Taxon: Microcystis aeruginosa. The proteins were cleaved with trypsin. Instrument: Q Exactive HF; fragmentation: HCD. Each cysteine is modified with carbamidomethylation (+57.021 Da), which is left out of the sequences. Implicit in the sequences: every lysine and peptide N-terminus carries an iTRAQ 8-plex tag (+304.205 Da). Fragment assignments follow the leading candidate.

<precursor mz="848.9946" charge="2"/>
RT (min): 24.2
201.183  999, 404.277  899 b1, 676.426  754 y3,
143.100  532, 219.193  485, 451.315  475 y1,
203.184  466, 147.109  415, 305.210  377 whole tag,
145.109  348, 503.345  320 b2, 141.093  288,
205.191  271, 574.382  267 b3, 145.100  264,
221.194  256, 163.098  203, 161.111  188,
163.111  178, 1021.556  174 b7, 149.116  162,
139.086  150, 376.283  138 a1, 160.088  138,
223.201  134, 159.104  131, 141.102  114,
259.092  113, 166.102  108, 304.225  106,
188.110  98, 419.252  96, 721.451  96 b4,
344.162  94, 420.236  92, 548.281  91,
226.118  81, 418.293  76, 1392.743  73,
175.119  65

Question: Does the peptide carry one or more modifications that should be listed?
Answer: Modifications to report: none.

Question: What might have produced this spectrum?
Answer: VVAFGQDPQK 99%